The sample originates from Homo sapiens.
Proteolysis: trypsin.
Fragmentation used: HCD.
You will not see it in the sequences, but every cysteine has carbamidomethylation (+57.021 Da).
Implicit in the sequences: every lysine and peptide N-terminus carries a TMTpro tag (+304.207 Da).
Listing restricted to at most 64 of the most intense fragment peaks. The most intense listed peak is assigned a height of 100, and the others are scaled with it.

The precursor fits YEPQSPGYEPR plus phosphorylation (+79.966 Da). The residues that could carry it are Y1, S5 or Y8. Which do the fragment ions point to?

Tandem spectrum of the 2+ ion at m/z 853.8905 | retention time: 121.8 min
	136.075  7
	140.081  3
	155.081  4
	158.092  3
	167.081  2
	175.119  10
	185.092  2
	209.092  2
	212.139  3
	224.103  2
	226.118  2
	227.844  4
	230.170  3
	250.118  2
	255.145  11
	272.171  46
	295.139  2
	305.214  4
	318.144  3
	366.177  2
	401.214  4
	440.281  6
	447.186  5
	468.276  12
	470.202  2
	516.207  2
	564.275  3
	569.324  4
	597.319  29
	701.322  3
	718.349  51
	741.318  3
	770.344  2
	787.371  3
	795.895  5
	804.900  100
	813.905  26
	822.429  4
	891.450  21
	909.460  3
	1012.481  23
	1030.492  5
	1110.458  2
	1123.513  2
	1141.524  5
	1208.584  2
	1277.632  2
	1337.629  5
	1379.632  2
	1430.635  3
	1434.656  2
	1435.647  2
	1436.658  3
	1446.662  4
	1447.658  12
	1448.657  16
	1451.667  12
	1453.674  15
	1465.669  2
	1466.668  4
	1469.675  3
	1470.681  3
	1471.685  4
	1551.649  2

Localized to S5: YEPQS(+79.97)PGYEPR. Looking at y4 at 564.275 and y6 at 718.349, the match is with S5, not with Y8. The ions b1 at 468.276, b2 at 597.319 and b4 at 822.429 fit S5 and not Y1.

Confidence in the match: confident
Annotated peaks:
imm(Y)	136.075
internal-PG	155.081
y1-NH3	158.092
y1	175.119
internal-PQ	226.118
y2-NH3	255.145
y2	272.171
whole tag	305.214
internal-PGY	318.144
y3	401.214
a1	440.281
internal-PGYE	447.186
b1	468.276
y4	564.275
a2	569.324
b2	597.319
y6-NH3	701.322
y6	718.349
y7-H3PO4	787.371
precursor-H3PO4++	804.900
b4	822.429
b5-H3PO4	891.450
y9-H3PO4	1012.481
y9	1110.458
y10-H3PO4	1141.524
b8-H3PO4	1208.584
b9-H3PO4	1337.629